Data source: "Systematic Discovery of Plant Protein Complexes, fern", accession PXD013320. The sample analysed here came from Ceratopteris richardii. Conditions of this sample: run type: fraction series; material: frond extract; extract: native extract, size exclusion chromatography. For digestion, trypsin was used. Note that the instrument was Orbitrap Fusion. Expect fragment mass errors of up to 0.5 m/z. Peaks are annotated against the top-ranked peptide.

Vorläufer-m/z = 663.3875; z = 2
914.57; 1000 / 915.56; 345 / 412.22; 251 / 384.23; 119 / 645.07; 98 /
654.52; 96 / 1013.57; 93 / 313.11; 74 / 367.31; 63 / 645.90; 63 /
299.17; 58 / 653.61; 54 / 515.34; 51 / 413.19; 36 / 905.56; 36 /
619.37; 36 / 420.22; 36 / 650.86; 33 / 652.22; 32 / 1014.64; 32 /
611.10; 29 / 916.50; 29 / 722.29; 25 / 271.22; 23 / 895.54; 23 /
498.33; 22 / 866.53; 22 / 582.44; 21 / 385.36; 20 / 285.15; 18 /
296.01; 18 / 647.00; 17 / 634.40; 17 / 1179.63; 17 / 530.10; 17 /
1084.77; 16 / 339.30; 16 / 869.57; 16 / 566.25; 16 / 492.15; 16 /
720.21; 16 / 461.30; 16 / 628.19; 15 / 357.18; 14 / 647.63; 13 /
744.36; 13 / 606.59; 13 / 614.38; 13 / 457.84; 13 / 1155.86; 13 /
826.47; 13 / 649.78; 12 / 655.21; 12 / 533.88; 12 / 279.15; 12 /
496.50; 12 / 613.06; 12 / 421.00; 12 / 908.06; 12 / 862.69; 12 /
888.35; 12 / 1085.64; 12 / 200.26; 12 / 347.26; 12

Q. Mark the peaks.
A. 914.57 y8+; 1013.57 y9+; 313.11 b4+; 412.22 b5+; 866.53 b9+; 498.33 y9-H2O++; 384.23 a5+; 654.52 precursor-H2O++; 413.19 b5+ 13C; 915.56 y8+ 13C; 1014.64 y9+ 13C

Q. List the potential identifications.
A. LGAAVPEIDLSLK
Posterior probability: 0.99

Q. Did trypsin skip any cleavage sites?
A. None.